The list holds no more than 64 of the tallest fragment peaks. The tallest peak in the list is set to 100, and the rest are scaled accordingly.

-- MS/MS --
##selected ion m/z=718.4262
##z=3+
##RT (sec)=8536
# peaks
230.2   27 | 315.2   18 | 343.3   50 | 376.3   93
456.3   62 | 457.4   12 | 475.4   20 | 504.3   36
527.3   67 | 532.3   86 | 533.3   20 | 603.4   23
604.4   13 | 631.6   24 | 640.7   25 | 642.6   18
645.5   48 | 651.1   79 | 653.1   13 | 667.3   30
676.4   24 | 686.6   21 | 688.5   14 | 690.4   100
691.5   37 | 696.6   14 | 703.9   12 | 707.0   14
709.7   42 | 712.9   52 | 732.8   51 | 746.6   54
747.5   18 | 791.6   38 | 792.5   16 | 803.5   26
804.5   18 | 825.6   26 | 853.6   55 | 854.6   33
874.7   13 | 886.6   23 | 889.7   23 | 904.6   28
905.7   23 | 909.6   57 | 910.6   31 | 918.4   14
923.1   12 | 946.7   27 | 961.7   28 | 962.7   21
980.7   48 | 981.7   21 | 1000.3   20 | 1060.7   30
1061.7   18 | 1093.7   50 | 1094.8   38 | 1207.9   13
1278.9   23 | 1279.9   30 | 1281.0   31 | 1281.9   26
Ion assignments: 376.3 is y1 +K(tmt) | 504.3 is y2 +Q | 690.4 is y3 +W | 803.5 is y4 +L | 874.7 is y5 +A | 651.1 is y9++ | 343.3 is b1 +(tmt)-L | 456.3 is b2 +I | 603.4 is b3 +F | 853.6 is b5 +LH | 640.7 is b9++ | 676.4 is b10++ +A | 732.8 is b11++ +L | 889.7 is b13++ +WQ | 631.6 is b9-H2O++ | 315.2 is a1 | 688.5 is a4 | 825.6 is b12++ or a5 | 457.4 is b2 isotope | 691.5 is y3 isotope | 854.6 is b5 isotope
Top candidate: (tmt)-LIFLHPNNTALWQK(tmt) [near certain, 99%]
Formula: C97[13C]8H163N23[15N]2O23
Share of listed intensity explained: 40%
Backbone bonds with an ion: 9 of 13
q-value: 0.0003
From protein: Nuclear exosome regulator NRDE2 (NRDE2, Q9H7Z3)
Residues: 407-420
Organism: Homo sapiens
Observed mass: 2152.257 Da

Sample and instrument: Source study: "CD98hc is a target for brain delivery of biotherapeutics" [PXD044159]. The sample comes from Homo sapiens. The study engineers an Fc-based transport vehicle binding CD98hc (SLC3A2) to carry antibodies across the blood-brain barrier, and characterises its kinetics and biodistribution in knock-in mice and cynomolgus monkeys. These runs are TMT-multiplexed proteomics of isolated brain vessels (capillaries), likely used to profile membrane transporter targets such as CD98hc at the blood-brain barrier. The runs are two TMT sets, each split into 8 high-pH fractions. Digestion was done with trypsin. The measurements used Orbitrap Fusion as the mass spectrometer and CID for fragmentation. Low-resolution MS/MS; allow 0.5 m/z on fragment masses.